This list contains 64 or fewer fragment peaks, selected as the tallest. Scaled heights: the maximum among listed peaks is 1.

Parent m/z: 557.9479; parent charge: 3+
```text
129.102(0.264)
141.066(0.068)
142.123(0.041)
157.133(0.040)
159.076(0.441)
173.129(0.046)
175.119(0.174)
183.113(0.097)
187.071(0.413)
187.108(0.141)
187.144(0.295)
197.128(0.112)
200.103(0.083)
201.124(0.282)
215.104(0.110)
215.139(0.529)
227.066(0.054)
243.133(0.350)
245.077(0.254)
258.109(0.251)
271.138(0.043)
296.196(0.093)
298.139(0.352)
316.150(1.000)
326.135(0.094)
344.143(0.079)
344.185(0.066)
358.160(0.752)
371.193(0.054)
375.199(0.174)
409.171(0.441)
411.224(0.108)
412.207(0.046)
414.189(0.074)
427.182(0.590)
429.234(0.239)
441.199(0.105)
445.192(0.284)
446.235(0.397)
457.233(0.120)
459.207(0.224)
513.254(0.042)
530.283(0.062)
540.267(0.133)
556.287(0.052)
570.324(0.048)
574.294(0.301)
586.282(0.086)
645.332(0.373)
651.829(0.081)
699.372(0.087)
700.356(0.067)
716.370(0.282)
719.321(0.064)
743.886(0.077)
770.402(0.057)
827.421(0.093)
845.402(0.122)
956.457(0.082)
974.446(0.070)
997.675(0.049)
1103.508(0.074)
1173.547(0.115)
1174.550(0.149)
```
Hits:
#1 DAAIKAQEEAAQAAER - very strong
PTMs: none; Formula: C68H114N22O27; Intensity explained: 30%; Cleavages seen: 13 of 15; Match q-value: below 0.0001; Species: Sordaria macrospora; Observed mass: 1670.822 Da; Stretches of unproven order: D1-A2, A14-E15
Marked peaks:
159.076 a(2)
175.119 y(1)
187.071 b(2)
258.109 b(3)
271.138 internal AAQ
371.193 b(4)
375.199 y(3)
446.235 y(4)
556.287 y(5)-H2O
570.324 b(6)
574.294 y(5)
645.332 y(6)
716.370 y(7)
827.421 b(8)
845.402 y(8)
974.446 y(9)
1173.547 y(11)
1174.550 y(11) isotope

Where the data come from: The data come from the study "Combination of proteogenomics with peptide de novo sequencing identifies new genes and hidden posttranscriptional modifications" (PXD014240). Source organism: Sordaria macrospora. Conditions of this sample: strain: R19027 (wild type); genotype: wild type; genome: PRJNA391581; material: mycelium; time: 7 days; medium: BMM liquid medium; method: trypsin digestion, pH 8. Proteins were cut into peptides with trypsin.